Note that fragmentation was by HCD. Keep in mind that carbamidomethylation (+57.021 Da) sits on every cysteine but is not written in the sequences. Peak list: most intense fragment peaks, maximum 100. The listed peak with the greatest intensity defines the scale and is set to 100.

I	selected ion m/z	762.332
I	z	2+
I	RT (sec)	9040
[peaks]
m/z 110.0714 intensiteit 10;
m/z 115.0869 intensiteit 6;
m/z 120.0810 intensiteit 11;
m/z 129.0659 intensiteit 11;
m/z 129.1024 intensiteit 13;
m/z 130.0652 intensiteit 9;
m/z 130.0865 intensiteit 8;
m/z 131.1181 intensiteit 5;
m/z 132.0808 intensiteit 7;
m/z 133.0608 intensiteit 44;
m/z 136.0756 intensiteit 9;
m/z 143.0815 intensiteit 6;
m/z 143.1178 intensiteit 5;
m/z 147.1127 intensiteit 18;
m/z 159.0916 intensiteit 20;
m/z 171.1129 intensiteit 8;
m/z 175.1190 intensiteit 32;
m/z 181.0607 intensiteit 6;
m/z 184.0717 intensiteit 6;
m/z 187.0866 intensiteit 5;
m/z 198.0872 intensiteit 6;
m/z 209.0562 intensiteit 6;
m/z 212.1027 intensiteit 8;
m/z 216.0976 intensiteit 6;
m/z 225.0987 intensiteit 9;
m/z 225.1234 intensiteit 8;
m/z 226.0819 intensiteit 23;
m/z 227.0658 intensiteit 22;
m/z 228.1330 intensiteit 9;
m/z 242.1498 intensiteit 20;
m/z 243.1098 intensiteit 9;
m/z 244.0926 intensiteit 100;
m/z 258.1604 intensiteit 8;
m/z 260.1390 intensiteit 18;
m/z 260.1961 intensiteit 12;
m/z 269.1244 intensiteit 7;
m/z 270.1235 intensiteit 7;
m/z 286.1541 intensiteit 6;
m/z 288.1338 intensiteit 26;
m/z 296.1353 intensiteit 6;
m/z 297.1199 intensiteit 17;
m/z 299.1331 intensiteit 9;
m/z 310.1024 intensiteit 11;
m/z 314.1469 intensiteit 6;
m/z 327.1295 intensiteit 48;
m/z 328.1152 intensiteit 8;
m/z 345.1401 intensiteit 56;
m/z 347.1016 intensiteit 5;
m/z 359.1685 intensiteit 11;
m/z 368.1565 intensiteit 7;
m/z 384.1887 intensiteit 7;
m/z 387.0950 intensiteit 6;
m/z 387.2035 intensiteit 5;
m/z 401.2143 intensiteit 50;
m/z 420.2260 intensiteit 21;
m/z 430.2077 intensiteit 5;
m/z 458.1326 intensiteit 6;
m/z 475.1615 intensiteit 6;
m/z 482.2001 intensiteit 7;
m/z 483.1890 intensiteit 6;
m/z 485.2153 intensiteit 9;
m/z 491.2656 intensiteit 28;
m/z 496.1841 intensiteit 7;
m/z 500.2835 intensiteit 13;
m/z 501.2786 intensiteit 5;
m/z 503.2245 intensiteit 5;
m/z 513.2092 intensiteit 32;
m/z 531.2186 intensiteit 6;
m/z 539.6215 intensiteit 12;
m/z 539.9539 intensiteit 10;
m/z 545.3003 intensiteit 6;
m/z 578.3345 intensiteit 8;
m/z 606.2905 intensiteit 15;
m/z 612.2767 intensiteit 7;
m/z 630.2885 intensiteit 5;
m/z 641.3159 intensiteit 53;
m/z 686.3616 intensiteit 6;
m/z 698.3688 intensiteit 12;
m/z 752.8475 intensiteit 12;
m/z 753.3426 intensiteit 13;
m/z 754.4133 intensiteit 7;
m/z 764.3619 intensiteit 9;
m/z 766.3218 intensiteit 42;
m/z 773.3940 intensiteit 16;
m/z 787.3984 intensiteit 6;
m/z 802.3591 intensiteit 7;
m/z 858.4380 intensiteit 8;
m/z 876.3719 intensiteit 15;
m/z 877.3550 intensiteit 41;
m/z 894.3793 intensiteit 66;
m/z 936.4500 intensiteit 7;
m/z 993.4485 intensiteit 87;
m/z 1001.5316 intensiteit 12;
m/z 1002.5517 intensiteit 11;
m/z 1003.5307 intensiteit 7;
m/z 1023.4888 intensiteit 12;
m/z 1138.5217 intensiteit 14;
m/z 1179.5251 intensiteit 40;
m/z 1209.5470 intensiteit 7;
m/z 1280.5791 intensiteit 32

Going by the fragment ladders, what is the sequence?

At charge 2+, a precursor m/z of 762.332 gives a neutral mass of 1522.649 Da.

y series from the C-terminal end, starting value H2O + H+ (19.018):
y1 147.1127: +128.0949 = K
y2 260.1961: +113.0834 = L/I
y3 420.2260: +160.0299 = C(+57.02)
y4 491.2656: +71.0396 = A
y5 606.2905: +115.0249 = D
y6 766.3218: +160.0313 = C(+57.02)
y7 894.3793: +128.0575 = Q
y8 993.4485: +99.0692 = V
y9 1179.5251: +186.0766 = W
y10 1280.5791: +101.0540 = T
From the final y ion to the full peptide (MH+): 243.08 = a gap, perhaps D + Q, or E + N

For the b series, read from the N-terminus and start from a proton (1.007):
b2 244.0926: +243.0853 = a gap, perhaps D + Q, or E + N, or G + W
b3 345.1401: +101.0475 = T
b4 531.2186: +186.0785 = W
b5 630.2885: +99.0699 = V

Reading, N- to C-terminus: (243.0853 Da)TWVQCDACLK (unresolved stretches are given as masses). I and L are not distinguished.

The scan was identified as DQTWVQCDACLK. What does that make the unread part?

243.0853 Da is DQ, whose residues add up to 243.086.
The peptide's calculated mass is 1522.654 Da.

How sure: 99%
Peaks accounted for: y1-H2O (129.1024) | y1-NH3 (130.0865) | y1 (147.1127) | imm(W) (159.0916) | a2 (216.0976) | b2-H2O (226.0819) | b2-NH3 (227.0658) | internal VQ (228.1330) | b2 (244.0926) | internal WV-CO (258.1604) | internal TW-CO (260.1390) | y2 (260.1961) | internal TW-H2O (270.1235) | internal WV (286.1541) | internal TW (288.1338) | b3-H2O (327.1295) | b3-NH3 (328.1152) | b3 (345.1401) | internal CDA (347.1016) | internal TWV (387.2035) | y3 (420.2260) | internal QCDA (475.1615) | y4 (491.2656) | a4 (503.2245) | b4-H2O (513.2092) | b4 (531.2186) | y5 (606.2905) | b5-H2O (612.2767) | b5 (630.2885) | y6 (766.3218) | y7-H2O (876.3719) | y7-NH3 (877.3550) | y7 (894.3793) | y8 (993.4485) | y9 (1179.5251) | y10 (1280.5791)